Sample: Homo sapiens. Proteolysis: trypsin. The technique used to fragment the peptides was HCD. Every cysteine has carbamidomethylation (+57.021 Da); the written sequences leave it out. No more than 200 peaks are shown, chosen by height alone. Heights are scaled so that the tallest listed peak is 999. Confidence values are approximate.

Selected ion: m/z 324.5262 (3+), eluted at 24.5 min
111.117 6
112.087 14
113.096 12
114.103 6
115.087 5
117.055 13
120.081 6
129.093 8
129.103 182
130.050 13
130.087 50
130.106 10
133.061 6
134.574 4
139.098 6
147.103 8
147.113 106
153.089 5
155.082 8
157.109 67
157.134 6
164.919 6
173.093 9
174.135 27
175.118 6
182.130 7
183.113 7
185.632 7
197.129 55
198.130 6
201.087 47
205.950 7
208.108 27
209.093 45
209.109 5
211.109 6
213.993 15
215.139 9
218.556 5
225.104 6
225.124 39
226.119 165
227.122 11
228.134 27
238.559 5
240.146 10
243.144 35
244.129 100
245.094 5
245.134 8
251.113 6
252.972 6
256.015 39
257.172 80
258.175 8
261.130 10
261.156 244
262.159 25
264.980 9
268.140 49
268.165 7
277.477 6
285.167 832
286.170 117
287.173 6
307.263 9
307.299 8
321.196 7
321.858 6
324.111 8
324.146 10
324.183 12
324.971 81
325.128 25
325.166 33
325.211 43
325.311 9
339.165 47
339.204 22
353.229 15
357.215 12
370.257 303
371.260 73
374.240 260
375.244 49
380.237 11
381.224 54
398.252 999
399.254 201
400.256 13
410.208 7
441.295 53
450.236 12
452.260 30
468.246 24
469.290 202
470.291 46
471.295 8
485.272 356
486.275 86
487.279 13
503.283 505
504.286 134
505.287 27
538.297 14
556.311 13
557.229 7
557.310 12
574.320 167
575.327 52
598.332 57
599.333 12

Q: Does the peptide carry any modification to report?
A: No modification to report.

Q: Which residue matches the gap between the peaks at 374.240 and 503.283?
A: The gap equals 129.043 and corresponds to glutamate (E), which has a residue mass of 129.043.

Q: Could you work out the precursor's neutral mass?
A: In daltons, 970.557, from (m/z − 1.00728) × 3.

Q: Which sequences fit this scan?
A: RQLAELNK
Est. probability: 99%
Alternatives: none

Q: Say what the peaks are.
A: b3 at 398.25; b2 at 285.17; y4 at 503.28; y4-18 at 485.27; a3 at 370.26; y3 at 374.24; y2 at 261.16; b4 at 469.29; b3 isotope at 399.25; y1-18 at 129.10; y5 at 574.32; y4 isotope at 504.29; b2 isotope at 286.17; y1 at 147.11; y2-17 at 244.13; y4-18 isotope at 486.28; a2 at 257.17; a3 isotope at 371.26; b5 at 598.33; b3-17 at 381.22; a4 at 441.30; y5 isotope at 575.33; y1-17 at 130.09; b2-17 at 268.14; y3 isotope at 375.24; internal-AE at 201.09; b4 isotope at 470.29; y2-18 at 243.14; b4-17 at 452.26; y4 2nd isotope at 505.29; internal-LN at 228.13; y2 isotope at 262.16; imm. R-17 at 112.09; b3 2nd isotope at 400.26; y5-18 at 556.31; y4-18 2nd isotope at 487.28; b5 isotope at 599.33; y3-17 at 357.22; b3-18 at 380.24; y1-18 isotope at 130.11; internal-AE-28 at 173.09; b4 2nd isotope at 471.30; a2 isotope at 258.18; y2-17 isotope at 245.13; b2 2nd isotope at 287.17; b2-17^2 at 134.57

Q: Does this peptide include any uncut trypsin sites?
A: 1, located after R1.

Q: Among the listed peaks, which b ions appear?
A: b2, b3, b4 and b5.

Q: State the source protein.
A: Ubiquitin-conjugating enzyme E2 G1 (UBE2G1, P62253), residues 12 to 19.